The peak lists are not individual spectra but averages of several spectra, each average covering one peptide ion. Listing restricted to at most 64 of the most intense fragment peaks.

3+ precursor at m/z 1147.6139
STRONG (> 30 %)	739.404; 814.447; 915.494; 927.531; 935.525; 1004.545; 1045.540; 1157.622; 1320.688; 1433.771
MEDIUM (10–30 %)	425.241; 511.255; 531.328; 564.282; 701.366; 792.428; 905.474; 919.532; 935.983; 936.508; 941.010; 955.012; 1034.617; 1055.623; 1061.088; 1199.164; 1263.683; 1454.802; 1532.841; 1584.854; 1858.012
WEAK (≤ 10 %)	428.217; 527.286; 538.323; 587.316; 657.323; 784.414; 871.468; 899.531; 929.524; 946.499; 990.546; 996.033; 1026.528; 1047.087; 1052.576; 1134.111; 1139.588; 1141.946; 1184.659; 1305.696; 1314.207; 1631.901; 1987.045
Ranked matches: {"SRETLNLLKENGVEPEVVLYLETPADAATLR": 0.99}
Chemical formula: C151H250N40O51; Bonds covered: 16 of 30; Protein: Uncharacterized protein YfgD (yfgD, P76569); Position in protein: 16-46; Order not shown by the fragments: S1-L5, E10-V13, P15-E16, P24-D26, A27-R31
Annotated peaks:
  425.241 int PEVV
  531.328 y5
  538.323 int PEVVL
  587.316 b5
  701.366 b6
  792.428 b14++
  814.447 b7
  899.531 a8
  905.474 b16++
  915.494 y9
  927.531 b8
  946.499 b17-NH3++
  955.012 b17++
  996.033 b18-NH3++
  1004.545 b18++
  1026.528 y10-H2O
  1052.576 b19-NH3++
  1055.623 b9
  1061.088 b19++
  1134.111 b20-NH3++
  1141.946 p-NH3+++
  1157.622 y11
  1199.164 b21++
  1263.683 b22++
  1305.696 b23-NH3++
  1314.207 b23++
  1320.688 y12
  1433.771 y13
  1454.802 b13
  1532.841 y14
  1631.901 y15
  1858.012 y17
  1987.045 y18

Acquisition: organism=Escherichia coli. MS/MS fragmentation: HCD.